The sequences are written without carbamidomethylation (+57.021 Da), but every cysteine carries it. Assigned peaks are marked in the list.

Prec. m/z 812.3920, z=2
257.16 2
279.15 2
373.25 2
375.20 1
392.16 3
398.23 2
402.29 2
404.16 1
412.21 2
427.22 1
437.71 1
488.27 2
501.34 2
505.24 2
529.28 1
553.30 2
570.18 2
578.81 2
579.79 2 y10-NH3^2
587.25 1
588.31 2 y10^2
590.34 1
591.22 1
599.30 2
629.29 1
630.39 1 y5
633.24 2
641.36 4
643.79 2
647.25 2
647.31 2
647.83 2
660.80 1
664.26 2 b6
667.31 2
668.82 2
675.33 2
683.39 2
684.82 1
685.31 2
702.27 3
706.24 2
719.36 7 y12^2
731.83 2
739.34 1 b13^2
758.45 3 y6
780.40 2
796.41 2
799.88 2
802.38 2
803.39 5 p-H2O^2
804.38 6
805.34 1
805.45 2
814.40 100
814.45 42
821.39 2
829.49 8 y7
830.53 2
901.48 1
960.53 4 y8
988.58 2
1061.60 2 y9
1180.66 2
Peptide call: ADFDNTMAQEVVRK
Conf.: 90%
Mods: none | Molecular formula: C68H110N20O24S | Theoretical neutral mass: 1622.7723 Da | Precursor error: -1.7 ppm | Share of listed intensity explained: 14% | Bond coverage: 8 of 13 | Precursor neutral mass: 1622.769 Da

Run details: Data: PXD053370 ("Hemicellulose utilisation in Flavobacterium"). Material from Flavobacterium sp. F52 was analysed. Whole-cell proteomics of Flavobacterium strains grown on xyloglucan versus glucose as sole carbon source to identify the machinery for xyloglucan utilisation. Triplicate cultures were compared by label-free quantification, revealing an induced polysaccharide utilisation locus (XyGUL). Experimental condition: strain: DSM2064 (UW101); material: whole cells; medium: minimal A medium with glucose. The protein sample was treated with trypsin for digestion. Measured on Orbitrap Fusion.